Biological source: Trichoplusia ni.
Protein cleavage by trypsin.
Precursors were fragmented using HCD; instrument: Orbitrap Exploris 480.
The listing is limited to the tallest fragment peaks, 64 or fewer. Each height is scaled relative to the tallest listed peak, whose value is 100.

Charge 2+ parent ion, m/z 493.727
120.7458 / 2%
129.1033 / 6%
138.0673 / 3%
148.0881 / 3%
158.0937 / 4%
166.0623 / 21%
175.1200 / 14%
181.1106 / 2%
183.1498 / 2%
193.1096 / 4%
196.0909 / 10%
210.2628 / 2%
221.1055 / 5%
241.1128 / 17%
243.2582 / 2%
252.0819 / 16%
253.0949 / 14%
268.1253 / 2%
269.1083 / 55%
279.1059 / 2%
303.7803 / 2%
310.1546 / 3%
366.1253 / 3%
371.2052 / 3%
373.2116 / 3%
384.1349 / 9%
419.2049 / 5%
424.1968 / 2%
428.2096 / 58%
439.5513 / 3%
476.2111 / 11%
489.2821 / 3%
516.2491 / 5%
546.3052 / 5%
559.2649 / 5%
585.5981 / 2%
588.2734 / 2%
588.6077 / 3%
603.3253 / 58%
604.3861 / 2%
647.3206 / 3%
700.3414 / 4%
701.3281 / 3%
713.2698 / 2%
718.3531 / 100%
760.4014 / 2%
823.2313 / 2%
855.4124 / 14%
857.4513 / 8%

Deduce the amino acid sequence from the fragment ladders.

The precursor's neutral mass is 985.439 Da, given m/z 493.727 and charge 2+.

y series, C-terminal end first, starting from the mass of water plus a proton (19.018):
y1 175.1200: +156.1022 = R
y 489.2821: +314.1621 = a gap that could be K + W
y 546.3052: +57.0231 = G
y 603.3253: +57.0201 = G
y 718.3531: +115.0278 = D
y 855.4124: +137.0593 = H
Spacing between the final y ion and MH+: 131.03 = M

The b series is read from the N-terminus and starts from a proton (1.007):
b2 269.1083: +268.1010 = a gap that could be H + M
b3 384.1349: +115.0266 = D
b 713.2698: +329.1349 = residues not identified by this step
Whole peptide (MH+, less water) minus the last b ion: 255.17 = a gap that could be R + V

Between the cleavages of b 713.2698 and y 489.2821, by the precursor mass: 215.10 = a gap that could be N + T, or Q + S
Between the cleavages of b 713.2698 and y 175.1200, by the precursor mass: 99.06 = V

Partial sequence: MHDGG[215.10]VR.

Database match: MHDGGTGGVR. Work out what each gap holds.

TGG weighs 215.091, for the gap of 215.10.
The whole peptide comes to 985.440 Da, against 985.439 measured.

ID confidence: 0.99
What each peak is:
175.1200	y1
489.2821	y5
546.3052	y6
603.3253	y7
718.3531	y8
855.4124	y9
428.2096	y9++
269.1083	b2
384.1349	b3
713.2698	b8
158.0937	y1-NH3
371.2052	y4-NH3
700.3414	y8-H2O
701.3281	y8-NH3
419.2049	y9-H2O++
366.1253	b3-H2O
241.1128	a2
253.0949	internal-HD